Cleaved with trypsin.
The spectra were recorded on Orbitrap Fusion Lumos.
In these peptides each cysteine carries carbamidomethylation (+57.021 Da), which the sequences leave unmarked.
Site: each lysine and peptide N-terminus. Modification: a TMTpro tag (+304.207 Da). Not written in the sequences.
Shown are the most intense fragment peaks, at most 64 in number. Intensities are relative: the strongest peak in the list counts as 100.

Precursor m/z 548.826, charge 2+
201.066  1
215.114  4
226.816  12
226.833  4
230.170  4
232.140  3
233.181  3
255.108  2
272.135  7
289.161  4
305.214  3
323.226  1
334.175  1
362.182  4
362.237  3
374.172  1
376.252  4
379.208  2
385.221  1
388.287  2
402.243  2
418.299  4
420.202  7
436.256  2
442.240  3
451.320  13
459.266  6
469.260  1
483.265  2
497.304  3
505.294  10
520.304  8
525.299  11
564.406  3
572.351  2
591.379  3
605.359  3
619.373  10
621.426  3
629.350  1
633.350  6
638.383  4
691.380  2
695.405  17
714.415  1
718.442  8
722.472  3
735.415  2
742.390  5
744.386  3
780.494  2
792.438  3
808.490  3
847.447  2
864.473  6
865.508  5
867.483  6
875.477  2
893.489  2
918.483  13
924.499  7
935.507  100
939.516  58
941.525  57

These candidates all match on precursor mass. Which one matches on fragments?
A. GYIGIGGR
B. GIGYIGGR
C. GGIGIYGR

Choose A, GYIGIGGR.

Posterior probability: 0.99
Peak assignments: y2-NH3 = 215.114; y2 = 232.140; y3-NH3 = 272.135; y3 = 289.161; tag ion = 305.214; b1 = 362.237; y4-NH3 = 385.221; y4 = 402.243; y5-NH3 = 442.240; y5 = 459.266; a2 = 497.304; b2 = 525.299; y6 = 572.351; b3 = 638.383; b4 = 695.405; y7 = 735.415; a5 = 780.494; b5 = 808.490; b6 = 865.508